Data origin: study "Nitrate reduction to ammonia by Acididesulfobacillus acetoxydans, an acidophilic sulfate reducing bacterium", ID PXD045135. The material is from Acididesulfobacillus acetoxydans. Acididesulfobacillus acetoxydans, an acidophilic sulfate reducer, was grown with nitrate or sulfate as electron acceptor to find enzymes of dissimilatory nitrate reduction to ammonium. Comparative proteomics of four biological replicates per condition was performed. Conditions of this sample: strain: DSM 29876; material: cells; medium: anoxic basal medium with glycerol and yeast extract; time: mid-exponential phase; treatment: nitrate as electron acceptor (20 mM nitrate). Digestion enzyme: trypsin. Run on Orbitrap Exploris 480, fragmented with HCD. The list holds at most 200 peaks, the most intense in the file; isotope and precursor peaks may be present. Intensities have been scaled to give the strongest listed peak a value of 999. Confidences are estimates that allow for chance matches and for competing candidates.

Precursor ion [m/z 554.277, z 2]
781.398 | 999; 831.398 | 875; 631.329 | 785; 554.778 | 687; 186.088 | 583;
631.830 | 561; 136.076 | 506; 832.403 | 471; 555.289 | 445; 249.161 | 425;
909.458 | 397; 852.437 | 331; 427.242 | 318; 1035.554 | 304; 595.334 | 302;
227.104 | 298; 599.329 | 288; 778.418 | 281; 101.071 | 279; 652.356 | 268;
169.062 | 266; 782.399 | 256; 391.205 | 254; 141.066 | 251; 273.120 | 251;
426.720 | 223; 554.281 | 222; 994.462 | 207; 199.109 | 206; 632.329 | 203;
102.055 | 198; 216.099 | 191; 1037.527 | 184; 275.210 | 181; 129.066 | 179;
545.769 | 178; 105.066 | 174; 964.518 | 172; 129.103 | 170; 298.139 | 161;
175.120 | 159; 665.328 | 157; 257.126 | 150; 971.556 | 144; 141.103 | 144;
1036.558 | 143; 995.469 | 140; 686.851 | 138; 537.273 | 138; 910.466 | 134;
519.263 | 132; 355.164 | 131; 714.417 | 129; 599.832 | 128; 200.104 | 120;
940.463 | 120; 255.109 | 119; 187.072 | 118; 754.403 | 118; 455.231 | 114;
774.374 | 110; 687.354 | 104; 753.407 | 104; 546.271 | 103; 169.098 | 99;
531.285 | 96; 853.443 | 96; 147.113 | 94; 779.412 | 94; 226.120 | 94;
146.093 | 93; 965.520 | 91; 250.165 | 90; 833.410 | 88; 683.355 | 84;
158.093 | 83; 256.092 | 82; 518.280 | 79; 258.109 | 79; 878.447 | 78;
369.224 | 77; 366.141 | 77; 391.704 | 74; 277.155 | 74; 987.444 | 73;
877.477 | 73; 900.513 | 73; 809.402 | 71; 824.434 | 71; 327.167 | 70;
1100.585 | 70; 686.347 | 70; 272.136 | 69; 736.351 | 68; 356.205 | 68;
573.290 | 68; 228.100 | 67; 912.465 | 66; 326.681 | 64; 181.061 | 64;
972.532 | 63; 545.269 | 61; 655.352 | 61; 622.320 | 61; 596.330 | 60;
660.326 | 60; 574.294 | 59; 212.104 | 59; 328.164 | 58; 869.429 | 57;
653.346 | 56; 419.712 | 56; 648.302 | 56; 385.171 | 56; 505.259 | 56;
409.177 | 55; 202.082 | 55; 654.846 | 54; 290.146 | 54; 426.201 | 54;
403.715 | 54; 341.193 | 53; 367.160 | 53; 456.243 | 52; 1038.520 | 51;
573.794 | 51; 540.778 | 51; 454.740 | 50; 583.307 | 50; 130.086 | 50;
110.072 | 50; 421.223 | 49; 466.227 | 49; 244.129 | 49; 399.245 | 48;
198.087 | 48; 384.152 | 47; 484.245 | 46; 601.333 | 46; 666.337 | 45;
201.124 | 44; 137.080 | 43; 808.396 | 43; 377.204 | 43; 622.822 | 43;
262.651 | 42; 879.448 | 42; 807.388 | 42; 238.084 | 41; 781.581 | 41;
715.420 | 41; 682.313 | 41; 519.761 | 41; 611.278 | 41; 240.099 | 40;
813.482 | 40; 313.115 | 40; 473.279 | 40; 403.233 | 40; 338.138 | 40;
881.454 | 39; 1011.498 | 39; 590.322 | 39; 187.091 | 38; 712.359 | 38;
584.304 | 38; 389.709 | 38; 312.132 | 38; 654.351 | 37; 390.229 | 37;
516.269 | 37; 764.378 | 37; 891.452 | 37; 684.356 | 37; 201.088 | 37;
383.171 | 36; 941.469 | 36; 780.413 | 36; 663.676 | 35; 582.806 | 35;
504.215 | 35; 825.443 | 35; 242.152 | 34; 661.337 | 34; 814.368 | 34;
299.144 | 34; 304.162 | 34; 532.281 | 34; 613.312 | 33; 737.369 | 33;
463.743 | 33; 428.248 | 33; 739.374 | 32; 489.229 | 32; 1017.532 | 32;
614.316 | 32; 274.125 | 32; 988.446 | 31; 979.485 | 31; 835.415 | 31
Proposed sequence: LYGNEQVER [near certain, 99%]
Mods: none
Chemical formula: C47H74N14O17
Calculated mass: 1106.5356 Da
Share of listed intensity explained: 18%
Bond coverage: 8 of 8
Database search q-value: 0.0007
Source protein: cysteine desulfurase (DEACI_1458, A0A8S0XX66)
Position in protein: 294-302
Order taken from the database: none
Marked peaks:
Imm-Q 101.07
Imm-E 102.06
Imm-Y 136.08
Imm-Y isotope 137.08
y1-NH3 158.09
y1 175.12
a2 249.16
a2 isotope 250.17
b2 277.16
y2 304.16
y3 403.23
y4 531.29
precursor-H2O++ 545.27
precursor-NH3++ 545.77
precursor-NH3++ isotope 546.27
y5 660.33
y6 774.37
y7-NH3 814.37
y7 831.40
y7 isotope 832.40
y7 2nd isotope 833.41
y8 994.46
y8 isotope 995.47
Likely also present: ANSQPEASVLQM[+15.9949]DKK, 3+, precursor 554.61. Ions: y1 147.11, b2 186.09, b3 273.12, y2 275.21, y4 537.27, y5 665.33, y6 778.42, y7 877.48, y8 964.52, y9 1035.55